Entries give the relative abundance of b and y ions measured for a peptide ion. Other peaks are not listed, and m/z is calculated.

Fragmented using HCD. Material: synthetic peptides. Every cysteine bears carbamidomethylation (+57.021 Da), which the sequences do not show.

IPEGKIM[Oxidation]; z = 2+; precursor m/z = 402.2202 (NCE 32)
m/z 166.053 i 9 id y1
m/z 211.144 i 3 id b2
m/z 279.137 i 13 id y2
m/z 297.152 i 5 id y5++
m/z 345.678 i 100 id y6++
m/z 407.232 i 6 id y3
m/z 464.254 i 39 id y4
m/z 525.303 i 13 id b5
m/z 593.296 i 47 id y5
m/z 690.349 i 21 id y6

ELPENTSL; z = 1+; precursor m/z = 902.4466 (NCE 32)
m/z 219.134 i 7 id y2
m/z 243.134 i 11 id b2
m/z 320.182 i 6 id y3
m/z 340.187 i 4 id b3
m/z 434.225 i 9 id y4
m/z 660.320 i 100 id y6
m/z 684.320 i 3 id b6
m/z 773.404 i 4 id y7

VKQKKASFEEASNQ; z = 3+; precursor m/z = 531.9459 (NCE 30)
m/z 147.076 i 57 id y1
m/z 228.171 i 18 id b2
m/z 261.119 i 9 id y2
m/z 356.229 i 9 id b3
m/z 385.748 i 2 id b7++
m/z 459.282 i 3 id b8++
m/z 484.324 i 3 id b4
m/z 523.803 i 14 id b9++
m/z 588.325 i 50 id b10++
m/z 623.843 i 100 id b11++
m/z 667.359 i 55 id b12++
m/z 683.456 i 3 id b6
m/z 724.381 i 60 id b13++
m/z 770.488 i 3 id b7

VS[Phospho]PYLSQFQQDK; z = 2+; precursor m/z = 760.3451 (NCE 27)
m/z 147.113 i 6 id y1
m/z 262.140 i 8 id y2
m/z 267.074 i 12 id b2
m/z 390.198 i 10 id y3
m/z 518.257 i 9 id y4
m/z 527.190 i 8 id b4
m/z 627.312 i 61 id y10++
m/z 665.325 i 19 id y5
m/z 793.384 i 20 id y6
m/z 880.416 i 100 id y7
m/z 993.500 i 45 id y8
m/z 1156.563 i 22 id y9
m/z 1253.616 i 19 id y10

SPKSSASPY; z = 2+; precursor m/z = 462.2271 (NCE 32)
m/z 182.081 i 2 id y1
m/z 185.092 i 8 id b2
m/z 279.134 i 100 id y2
m/z 313.187 i 5 id b3
m/z 366.166 i 4 id y3
m/z 371.690 i 2 id b8++
m/z 400.219 i 7 id b4
m/z 487.251 i 4 id b5
m/z 558.288 i 19 id b6
m/z 645.320 i 54 id b7
m/z 739.362 i 1 id y7